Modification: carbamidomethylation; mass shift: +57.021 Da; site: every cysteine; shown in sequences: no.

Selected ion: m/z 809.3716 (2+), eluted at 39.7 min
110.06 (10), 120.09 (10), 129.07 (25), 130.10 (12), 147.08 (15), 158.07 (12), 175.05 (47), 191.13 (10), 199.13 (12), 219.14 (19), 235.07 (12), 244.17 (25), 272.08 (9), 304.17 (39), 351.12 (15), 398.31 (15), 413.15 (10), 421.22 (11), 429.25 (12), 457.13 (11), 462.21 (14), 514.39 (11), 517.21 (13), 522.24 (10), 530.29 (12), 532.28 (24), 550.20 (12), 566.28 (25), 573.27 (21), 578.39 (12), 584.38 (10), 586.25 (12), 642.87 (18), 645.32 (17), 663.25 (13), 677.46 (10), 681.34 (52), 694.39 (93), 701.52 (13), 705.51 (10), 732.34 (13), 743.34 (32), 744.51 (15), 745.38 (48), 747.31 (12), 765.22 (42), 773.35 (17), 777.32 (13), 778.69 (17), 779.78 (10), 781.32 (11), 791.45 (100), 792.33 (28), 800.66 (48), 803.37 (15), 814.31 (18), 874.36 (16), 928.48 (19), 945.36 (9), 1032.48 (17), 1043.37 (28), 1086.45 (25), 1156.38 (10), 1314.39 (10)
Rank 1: [Acetyl]-REEESAAAAEVEER
ID confidence: moderate, 80%
Other contenders: another sequence or form - very weak, 20%
What each peak is:
* 800.66 = parent-H2O^2
* 175.05 = y_1
* 304.17 = y_2
* 1086.45 = b_10
* 532.28 = y_4
* 645.32 = a_5
* 1032.48 = y_10
* 874.36 = y_8
* 803.37 = y_7
* 732.34 = y_6
* 586.25 = b_4
* 199.13 = b_1
* 429.25 = a_3
* 158.07 = y_1-NH3
* 457.13 = b_3
* 945.36 = y_9

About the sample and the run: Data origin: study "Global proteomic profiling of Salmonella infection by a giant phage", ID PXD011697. The sample originates from Salmonella phage SPN3US. Conditions of this sample: material: cells; medium: M9CA medium with glucose. Protein digestion was performed with trypsin. The instrument used was Orbitrap Fusion Lumos. MS2 resolution: low (0.5 m/z tolerance).